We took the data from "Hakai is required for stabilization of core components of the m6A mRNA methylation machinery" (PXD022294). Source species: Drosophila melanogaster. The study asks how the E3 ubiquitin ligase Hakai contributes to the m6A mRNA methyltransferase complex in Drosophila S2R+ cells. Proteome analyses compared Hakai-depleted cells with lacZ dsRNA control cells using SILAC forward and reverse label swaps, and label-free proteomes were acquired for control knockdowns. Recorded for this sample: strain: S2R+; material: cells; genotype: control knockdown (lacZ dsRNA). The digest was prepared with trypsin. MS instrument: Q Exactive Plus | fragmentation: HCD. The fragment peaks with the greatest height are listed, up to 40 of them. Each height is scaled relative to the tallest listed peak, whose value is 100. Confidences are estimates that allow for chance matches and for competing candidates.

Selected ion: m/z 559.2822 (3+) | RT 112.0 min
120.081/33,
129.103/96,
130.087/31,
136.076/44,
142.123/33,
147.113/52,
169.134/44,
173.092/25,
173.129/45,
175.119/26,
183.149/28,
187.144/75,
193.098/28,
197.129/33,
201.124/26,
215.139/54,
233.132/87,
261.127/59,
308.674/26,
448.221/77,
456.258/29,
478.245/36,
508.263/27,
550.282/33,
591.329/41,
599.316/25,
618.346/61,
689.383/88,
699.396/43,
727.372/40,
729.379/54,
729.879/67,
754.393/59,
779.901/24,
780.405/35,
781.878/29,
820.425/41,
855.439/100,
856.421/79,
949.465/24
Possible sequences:
1. IEREAQEMADSLGVK, probability 0.99
Modified residues: none | Monoisotopic mass: 1674.8247 Da | Mass error: +0.1 ppm | Backbone bonds with an ion: 7 of 14 | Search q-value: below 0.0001
Fragment matches:
ion	m/z
y_1-H2O	129.103
y_1-NH3	130.087
y_1	147.113
a_2	215.139
b_5	599.316
y_6	618.346
y_7	689.383
b_6	727.372
y_14++	781.878
y_8	820.425
b_7	856.421
y_9	949.465